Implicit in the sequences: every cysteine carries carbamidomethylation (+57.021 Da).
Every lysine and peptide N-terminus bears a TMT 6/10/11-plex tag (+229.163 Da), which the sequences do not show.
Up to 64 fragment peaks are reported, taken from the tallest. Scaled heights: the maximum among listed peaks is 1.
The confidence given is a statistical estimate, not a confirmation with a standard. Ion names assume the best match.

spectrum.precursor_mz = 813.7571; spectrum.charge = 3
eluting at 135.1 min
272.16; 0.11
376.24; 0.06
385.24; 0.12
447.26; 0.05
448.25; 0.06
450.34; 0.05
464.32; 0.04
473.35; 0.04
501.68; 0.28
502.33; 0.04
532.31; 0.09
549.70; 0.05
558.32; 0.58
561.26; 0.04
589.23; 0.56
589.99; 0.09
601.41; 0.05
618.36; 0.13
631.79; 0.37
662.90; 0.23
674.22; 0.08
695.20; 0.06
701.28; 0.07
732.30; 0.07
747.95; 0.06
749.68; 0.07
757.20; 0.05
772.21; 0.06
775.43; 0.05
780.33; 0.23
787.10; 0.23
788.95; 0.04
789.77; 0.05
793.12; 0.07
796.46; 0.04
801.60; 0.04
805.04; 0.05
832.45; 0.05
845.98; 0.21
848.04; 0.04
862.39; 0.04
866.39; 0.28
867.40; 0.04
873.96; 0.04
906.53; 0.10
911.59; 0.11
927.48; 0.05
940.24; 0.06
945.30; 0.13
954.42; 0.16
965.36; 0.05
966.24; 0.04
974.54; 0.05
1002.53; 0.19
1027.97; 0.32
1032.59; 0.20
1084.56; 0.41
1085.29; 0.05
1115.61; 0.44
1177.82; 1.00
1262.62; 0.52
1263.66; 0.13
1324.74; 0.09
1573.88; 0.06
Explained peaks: 272.16 = y2; 385.24 = y3; 532.31 = y4; 866.39 = y8; 965.36 = y9; 589.23 = y11 2+; 1324.74 = y12; 662.90 = y12 2+; 747.95 = y14 2+; 448.25 = b2; 674.22 = b4; 775.43 = b5; 832.45 = b6; 1002.53 = b8; 501.68 = b8 2+; 1115.61 = b9; 558.32 = b9 2+; 1262.62 = b10; 631.79 = b10 2+; 1573.88 = b13; 954.42 = b17 2+; 1027.97 = b18 2+; 1084.56 = b19 2+; 927.48 = b7-H2O; 974.54 = a8; 945.30 = b17-H2O 2+ or b7; 867.40 = y8 isotope; 1263.66 = b10 isotope
Best match: AM[Oxidation]PETGIGLFPDVGGGYFLPR
Confidence in the match: 0.99
Molecular formula: C110[13C]4H172N25[15N]O31S
Share of listed intensity explained: 60%
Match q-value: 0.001
Measured neutral mass: 2438.249 Da
Termini: one end was not made by the enzyme

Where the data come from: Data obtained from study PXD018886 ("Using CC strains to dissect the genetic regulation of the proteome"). Source species: Mus musculus. Enzymatic digestion was performed using trypsin. The mass spectrometer used was Orbitrap Fusion Lumos, with CID as the fragmentation method. The fragment scans are low resolution (about ±0.5 m/z).